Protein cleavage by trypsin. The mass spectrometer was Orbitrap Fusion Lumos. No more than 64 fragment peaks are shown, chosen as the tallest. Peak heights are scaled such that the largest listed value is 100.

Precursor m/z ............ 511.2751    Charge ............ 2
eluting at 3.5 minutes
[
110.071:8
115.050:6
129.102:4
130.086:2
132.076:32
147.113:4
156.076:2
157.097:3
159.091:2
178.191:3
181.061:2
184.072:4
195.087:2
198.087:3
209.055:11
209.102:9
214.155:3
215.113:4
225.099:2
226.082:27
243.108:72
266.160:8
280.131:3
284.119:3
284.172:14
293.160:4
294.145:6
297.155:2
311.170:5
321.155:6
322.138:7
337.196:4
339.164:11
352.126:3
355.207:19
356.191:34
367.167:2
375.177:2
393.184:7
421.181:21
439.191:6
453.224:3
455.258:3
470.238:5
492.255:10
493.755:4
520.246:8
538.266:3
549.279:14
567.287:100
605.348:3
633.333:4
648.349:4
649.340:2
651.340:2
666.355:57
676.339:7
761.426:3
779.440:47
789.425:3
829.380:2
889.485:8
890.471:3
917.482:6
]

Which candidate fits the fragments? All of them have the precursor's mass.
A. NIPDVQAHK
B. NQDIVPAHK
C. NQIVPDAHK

C fits best.

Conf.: 99%
Fragment matches:
567.287: y5
243.108: b2
666.355: y6
779.440: y7
356.191: b3
226.082: b2-17
421.181: int. PDAH
355.207: y3
549.279: y5-18
284.172: y2
339.164: b3-17
209.102: int. AH
266.160: y2-18
110.071: Imm-H
889.485: y8-18
470.238: y4
129.102: y1-18
648.349: y6-18
337.196: y3-18
147.113: y1
215.113: a2
761.426: y7-18
455.258: b4
890.471: y8-17
225.099: b2-18
130.086: y1-17